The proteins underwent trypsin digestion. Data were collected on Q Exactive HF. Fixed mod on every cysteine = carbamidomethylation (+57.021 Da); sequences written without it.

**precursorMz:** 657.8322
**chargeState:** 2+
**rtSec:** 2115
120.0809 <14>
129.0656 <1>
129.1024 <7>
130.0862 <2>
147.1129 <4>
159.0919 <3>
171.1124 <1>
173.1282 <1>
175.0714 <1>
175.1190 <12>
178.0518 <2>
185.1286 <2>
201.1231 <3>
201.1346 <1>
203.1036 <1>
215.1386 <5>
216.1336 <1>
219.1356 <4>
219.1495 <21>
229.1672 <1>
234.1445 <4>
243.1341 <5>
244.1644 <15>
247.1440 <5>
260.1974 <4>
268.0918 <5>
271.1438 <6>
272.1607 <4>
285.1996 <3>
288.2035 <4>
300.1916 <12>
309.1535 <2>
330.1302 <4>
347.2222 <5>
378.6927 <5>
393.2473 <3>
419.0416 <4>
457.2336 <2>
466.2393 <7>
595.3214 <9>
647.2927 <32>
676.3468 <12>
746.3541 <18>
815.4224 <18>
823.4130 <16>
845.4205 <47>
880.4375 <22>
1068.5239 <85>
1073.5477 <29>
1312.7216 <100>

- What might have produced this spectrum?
  FVSTGFAEEISK (99%)

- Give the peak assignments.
  F immonium at 120.08; y1-H2O+ at 129.10; y1-NH3+ at 130.09; y1+ at 147.11; y2-H2O+ at 216.13; a2+ at 219.15; y2+ at 234.14; b2+ at 247.14; int AEE at 330.13; y3+ at 347.22; y6+ at 676.35; y7+ at 823.41; y8+ at 880.44; y10+ at 1068.52

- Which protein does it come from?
  Mg-protoporphyrin IX chelatase (CHLRE_05g242000v5, A8I531), residues 724 to 735.

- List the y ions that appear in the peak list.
  y1, y2, y3, y6, y7, y8 and y10.